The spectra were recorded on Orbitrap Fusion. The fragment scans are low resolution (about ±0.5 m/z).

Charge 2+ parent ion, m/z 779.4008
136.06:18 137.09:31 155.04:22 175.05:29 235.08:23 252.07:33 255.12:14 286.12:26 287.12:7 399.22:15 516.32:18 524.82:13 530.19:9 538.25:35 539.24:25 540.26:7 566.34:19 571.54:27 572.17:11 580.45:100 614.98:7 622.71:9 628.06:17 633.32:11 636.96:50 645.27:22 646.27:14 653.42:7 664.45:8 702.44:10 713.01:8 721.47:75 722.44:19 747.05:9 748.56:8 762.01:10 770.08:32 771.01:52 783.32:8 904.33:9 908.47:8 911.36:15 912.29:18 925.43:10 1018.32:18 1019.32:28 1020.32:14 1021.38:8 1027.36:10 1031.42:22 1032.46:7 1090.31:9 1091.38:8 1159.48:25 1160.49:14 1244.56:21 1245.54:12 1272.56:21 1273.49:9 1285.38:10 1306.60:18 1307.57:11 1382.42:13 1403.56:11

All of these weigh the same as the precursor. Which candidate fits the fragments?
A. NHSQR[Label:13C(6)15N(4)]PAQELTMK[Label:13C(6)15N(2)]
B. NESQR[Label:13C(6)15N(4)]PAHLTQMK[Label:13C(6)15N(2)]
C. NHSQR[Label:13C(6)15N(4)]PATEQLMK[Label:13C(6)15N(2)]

C = NHSQR[Label:13C(6)15N(4)]PATEQLMK[Label:13C(6)15N(2)]. b and y ions matched to peaks: 14 for A, 8 for B and 18 for C.

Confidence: high
Peak identities: 155.04 -> y1, 286.12 -> y2, 399.22 -> y3, 925.43 -> y8, 1306.60 -> y11, 252.07 -> b2, 633.32 -> b5, 1031.42 -> b9, 516.32 -> b9^2, 1159.48 -> b10, 580.45 -> b10^2, 1272.56 -> b11, 636.96 -> b11^2, 1403.56 -> b12, 137.09 -> y1-18, 235.08 -> b2-17, 783.32 -> b7-18, 1244.56 -> a11, 770.08 -> precursor-18^2, 1032.46 -> b9 isotope, 1160.49 -> b10 isotope, 1273.49 -> b11 isotope, 1307.57 -> y11 isotope